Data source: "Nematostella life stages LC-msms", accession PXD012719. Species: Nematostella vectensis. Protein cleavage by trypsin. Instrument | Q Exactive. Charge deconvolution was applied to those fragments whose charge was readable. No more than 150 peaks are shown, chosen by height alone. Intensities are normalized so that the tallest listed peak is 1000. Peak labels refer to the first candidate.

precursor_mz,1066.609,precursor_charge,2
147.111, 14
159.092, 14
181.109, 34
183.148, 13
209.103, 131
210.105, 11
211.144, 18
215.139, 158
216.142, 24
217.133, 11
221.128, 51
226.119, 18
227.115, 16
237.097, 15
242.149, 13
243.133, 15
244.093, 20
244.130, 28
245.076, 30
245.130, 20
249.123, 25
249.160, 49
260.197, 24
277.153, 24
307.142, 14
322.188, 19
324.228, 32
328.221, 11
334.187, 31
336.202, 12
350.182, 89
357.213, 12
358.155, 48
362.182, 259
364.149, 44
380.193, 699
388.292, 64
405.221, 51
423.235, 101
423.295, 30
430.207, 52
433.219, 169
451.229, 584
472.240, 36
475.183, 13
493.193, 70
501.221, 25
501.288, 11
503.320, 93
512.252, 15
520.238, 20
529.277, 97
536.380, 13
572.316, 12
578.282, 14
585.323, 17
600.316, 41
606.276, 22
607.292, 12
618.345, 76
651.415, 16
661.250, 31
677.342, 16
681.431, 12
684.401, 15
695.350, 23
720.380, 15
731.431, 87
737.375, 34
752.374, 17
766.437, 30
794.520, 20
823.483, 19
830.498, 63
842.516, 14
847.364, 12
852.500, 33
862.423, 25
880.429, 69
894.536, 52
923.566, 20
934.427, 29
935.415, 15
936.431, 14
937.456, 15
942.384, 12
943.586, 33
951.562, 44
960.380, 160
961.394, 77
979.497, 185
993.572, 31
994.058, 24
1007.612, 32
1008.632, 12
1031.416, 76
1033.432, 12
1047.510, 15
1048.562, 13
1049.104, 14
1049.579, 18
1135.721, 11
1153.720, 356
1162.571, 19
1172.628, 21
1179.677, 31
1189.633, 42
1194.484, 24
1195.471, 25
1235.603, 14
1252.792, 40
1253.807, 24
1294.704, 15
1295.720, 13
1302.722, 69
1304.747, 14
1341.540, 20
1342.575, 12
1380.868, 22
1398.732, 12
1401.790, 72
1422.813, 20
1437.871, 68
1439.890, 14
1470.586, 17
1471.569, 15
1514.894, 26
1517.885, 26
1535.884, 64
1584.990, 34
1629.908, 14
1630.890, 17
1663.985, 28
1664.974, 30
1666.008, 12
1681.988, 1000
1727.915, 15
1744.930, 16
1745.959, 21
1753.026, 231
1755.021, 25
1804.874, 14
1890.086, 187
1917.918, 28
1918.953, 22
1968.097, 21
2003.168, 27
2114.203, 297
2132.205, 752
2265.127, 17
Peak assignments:
* 147.111 = y(1)
* 260.197 = y(2)
* 388.292 = y(3)
* 503.320 = y(4)
* 618.345 = y(5)
* 731.431 = y(6)
* 830.498 = y(7)
* 943.586 = y(8)
* 1153.720 = y(10)
* 1252.792 = y(11)
* 1437.871 = y(13)
* 1681.988 = y(15)
* 1753.026 = y(16)
* 1890.086 = y(17)
* 2003.168 = y(18)
* 243.133 = b(2)
* 380.193 = b(3)
* 451.229 = b(4)
* 695.350 = b(6)
* 752.374 = b(7)
* 880.429 = b(8)
* 979.497 = b(9)
* 1189.633 = b(11)
* 1302.722 = b(12)
* 1401.790 = b(13)
* 1629.908 = b(15)
* 1744.930 = b(16)
* 1663.985 = y(15)-18
* 362.182 = b(3)-18
* 433.219 = b(4)-18
* 677.342 = b(6)-18
* 862.423 = b(8)-18
* 1727.915 = b(16)-17
* 1968.097 = b(18)-18
* 215.139 = a(2)
* 423.235 = a(4)
* 2132.205 = precursor
* 181.109 = internal-HA-28
* 183.148 = internal-PL-28
* 209.103 = internal-HA
* 211.144 = internal-PL
* 217.133 = internal-PF-28
* 244.130 = internal-DK
* 245.130 = internal-PF
* 322.188 = internal-LHA
* 324.228 = internal-PLL
* 357.213 = internal-DKI
* 423.295 = internal-VPLL
* 430.207 = internal-PFGQ
* 472.240 = internal-IDDK
* 529.277 = internal-PFGQV
* 536.380 = internal-PLLVI
* 210.105 = internal-HA isotope
* 216.142 = a(2) isotope
Interpretation: ELHAPFGQVPLLVIDDKIK
Conf.: 99%
Runners-up: none
Modified residues: none | Elemental formula: C100H162N24O27 | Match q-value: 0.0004 | Taxon: Nematostella vectensis | Observed mass: 2131.203 Da | Order taken from the database: P5-F6, P10-L11